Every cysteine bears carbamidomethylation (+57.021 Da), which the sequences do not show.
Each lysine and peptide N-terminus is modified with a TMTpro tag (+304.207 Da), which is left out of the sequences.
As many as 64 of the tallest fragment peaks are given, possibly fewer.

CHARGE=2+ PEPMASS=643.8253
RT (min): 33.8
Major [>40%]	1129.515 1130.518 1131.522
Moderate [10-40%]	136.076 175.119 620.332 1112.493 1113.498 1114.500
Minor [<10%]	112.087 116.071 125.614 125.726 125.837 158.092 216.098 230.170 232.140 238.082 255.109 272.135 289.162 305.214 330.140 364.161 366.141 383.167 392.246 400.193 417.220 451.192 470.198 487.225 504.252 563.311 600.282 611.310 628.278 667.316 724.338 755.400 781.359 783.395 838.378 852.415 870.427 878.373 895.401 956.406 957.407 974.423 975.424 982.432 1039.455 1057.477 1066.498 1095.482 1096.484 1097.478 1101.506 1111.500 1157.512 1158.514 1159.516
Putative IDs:
1) SGGGGYSQNR | very strong
Formula: C46[13C]7H84N16[15N]2O19
Mass error: +1.9 ppm
Intensity explained: 28%
Backbone bonds with an ion: 9 of 9
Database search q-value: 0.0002
Protein match: Heterogeneous nuclear ribonucleoprotein U-like protein 1 (HNRNPUL1, Q9BUJ2)
Position in protein: 662-671
Measured neutral mass: 1285.636 Da
Residues the ladder does not order: none
Fragment annotation:
- 112.09: R-NH3 immonium
- 136.08: Y immonium
- 158.09: y1-NH3
- 175.12: y1
- 272.14: y2-NH3
- 289.16: y2
- 305.21: intact tag
- 330.14: internal SQN
- 392.25: b1
- 400.19: y3-NH3
- 417.22: y3
- 487.23: y4-NH3
- 504.25: y4
- 563.31: b4
- 620.33: b5
- 667.32: y5
- 724.34: y6
- 755.40: a6
- 781.36: y7
- 783.40: b6
- 838.38: y8
- 852.42: b7-H2O
- 870.43: b7
- 878.37: y9-NH3
- 895.40: y9

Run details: Taxonomy: Homo sapiens. Protein cleavage by trypsin. Fragmentation was carried out by HCD, with Orbitrap Exploris 480 as the instrument.